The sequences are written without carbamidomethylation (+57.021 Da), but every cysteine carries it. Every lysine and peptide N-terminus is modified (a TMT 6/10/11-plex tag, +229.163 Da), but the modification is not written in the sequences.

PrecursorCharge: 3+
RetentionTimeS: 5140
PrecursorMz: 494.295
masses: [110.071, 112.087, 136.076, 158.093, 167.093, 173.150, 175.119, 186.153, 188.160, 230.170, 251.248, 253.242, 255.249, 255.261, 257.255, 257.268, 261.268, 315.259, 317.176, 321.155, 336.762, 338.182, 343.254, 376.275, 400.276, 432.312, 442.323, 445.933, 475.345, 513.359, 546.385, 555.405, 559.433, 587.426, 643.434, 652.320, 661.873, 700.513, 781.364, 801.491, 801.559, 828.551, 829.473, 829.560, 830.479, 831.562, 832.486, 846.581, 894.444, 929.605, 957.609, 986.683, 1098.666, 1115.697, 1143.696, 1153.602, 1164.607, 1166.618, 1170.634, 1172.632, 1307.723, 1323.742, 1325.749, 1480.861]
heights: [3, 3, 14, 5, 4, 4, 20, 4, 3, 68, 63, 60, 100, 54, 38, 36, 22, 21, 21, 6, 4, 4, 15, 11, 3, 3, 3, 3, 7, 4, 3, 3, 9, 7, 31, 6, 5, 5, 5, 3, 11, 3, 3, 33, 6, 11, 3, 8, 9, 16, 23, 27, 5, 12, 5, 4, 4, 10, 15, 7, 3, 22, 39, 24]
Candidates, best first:
1) KLEQWYR (prob. 99%)
Mods: only the fixed ones
Elemental formula: C64[13C]8H111N15[15N]2O16
Calculated monoisotopic mass: 1479.8604 Da
Bond coverage: 6 of 6
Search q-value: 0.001
Species: Cyprinodon variegatus
Matched peaks: imm R-NH3 (112.09), imm Y (136.08), y1-NH3 (158.09), y1 (175.12), whole tag (230.17), y2-NH3 (321.16), y2 (338.18), a1 (559.43), b1 (587.43), y4 (652.32), b2 (700.51), y5 (781.36), a3 (801.56), b3 (829.56), y6 (894.44), b4 (957.61), a5 (1115.70), b5 (1143.70), prec (1480.86)

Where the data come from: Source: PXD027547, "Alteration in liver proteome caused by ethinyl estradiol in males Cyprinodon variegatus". The sample derives from Cyprinodon variegatus. Sample details: run type: fraction series; material: liver; sex: male; TMT mix: 5 ethinyl estradiol 100 ng/L pools and 5 solvent control (DMSO) pools; time: 7 days exposure. Proteolysis was carried out with trypsin. The experiment used LTQ Orbitrap Elite as its mass spectrometer.